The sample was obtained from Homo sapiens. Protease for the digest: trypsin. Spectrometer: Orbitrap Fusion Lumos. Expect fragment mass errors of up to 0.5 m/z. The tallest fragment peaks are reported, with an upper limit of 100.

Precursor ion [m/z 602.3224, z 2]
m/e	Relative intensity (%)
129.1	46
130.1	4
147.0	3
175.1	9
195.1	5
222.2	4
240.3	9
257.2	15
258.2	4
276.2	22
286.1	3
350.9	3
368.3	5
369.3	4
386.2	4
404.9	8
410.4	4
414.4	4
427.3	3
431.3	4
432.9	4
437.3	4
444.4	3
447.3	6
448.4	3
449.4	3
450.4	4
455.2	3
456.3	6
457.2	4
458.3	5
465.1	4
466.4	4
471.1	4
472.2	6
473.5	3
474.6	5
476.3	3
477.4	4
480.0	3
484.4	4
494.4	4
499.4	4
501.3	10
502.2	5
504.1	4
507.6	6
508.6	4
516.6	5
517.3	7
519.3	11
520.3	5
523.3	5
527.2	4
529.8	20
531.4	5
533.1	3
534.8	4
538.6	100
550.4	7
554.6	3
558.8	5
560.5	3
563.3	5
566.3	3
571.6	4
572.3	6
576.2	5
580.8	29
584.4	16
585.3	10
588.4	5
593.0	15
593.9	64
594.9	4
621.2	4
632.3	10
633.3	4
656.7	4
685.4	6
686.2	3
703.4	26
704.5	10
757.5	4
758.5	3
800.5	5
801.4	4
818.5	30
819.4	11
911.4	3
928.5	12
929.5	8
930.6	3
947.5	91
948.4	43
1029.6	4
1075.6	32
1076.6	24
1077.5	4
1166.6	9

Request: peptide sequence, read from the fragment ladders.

The precursor m/z of 602.3224 at charge 2+ translates to a neutral mass of 1202.630 Da.

y ions in order from the C-terminus, measured from water plus a proton (19.018):
y1 175.1: +156.1 = R
y2 276.2: +101.1 = T
y4 519.3: +243.1 = possibly D + K/Q, or E + N, or G + W, or R + S (order not shown)
y5 632.3: +113.0 = L/I
y6 703.4: +71.1 = A
y7 818.5: +115.1 = D
y8 947.5: +129.0 = E
y9 1075.6: +128.1 = K/Q
Spacing between the final y ion and MH+: 128.0 = K/Q

b series, N-terminal residue first, counted from a proton (1.007):
b2 257.2: +256.2 = tentatively K/Q + K/Q
b3 386.2: +129.0 = E
b4 501.3: +115.1 = D
b5 572.3: +71.0 = A
b ion 928.5: +356.2 = an unread stretch
b ion 1029.6: +101.1 = T
From the final b ion to the whole peptide (MH+ minus water): 156.0 = R

So far the sequence reads (K/Q)(K/Q)EDAL[243.1 Da]TR, with masses in place of the unread parts. Read L as L or I.

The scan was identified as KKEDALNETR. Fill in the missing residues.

NE accounts for the 243.1 gap (calc. 243.086).
The whole peptide comes to 1202.626 Da, against 1202.630 measured.

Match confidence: 99%
Fragment annotation:
| m/z | ion |
|---|---|
| 175.1 | y1 |
| 276.2 | y2 |
| 519.3 | y4 |
| 632.3 | y5 |
| 703.4 | y6 |
| 818.5 | y7 |
| 947.5 | y8 |
| 1075.6 | y9 |
| 538.6 | y9(2+) |
| 257.2 | b2 |
| 386.2 | b3 |
| 501.3 | b4 |
| 572.3 | b5 |
| 928.5 | b8 |
| 1029.6 | b9 |
| 800.5 | y7-H2O |
| 240.3 | b2-NH3 |
| 368.3 | b3-H2O |
| 911.4 | b8-NH3 |
| 520.3 | y4+i |
| 633.3 | y5+i |
| 704.5 | y6+i |
| 819.4 | y7+i |
| 929.5 | b8+i |
| 948.4 | y8+i |
| 1076.6 | y9+i |